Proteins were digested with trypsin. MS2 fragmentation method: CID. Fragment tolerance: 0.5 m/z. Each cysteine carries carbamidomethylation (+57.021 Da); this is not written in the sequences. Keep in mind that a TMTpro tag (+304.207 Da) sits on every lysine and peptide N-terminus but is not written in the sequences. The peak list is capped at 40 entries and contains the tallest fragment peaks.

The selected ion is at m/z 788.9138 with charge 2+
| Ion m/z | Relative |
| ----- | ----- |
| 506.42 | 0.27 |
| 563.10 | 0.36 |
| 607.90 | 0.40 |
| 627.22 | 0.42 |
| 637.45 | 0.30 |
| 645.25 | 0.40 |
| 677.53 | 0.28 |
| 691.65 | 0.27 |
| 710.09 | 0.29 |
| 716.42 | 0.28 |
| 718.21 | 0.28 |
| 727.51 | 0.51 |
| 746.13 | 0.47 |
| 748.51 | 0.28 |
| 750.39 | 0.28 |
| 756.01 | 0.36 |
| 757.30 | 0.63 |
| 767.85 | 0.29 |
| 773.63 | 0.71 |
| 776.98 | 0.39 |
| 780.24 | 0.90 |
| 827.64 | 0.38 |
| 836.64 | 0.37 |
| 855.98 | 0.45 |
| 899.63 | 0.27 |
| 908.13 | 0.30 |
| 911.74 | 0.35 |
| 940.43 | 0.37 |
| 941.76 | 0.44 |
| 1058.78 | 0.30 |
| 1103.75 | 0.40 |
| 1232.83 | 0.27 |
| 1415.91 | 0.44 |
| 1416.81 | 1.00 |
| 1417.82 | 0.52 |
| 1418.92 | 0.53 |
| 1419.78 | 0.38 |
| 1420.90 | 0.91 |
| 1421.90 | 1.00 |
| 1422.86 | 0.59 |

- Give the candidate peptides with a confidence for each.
  1. GYCAALYEGLR: almost certain, 99%

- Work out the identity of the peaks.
  780.24 precursor-H2O++, 1103.75 b7, 827.64 b5, 940.43 b6, 637.45 y5, 750.39 y6, 1232.83 b8

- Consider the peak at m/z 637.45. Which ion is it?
  Ion y5 is the peak at m/z 637.45: the last 5 residues (YEGLR), charge 1+.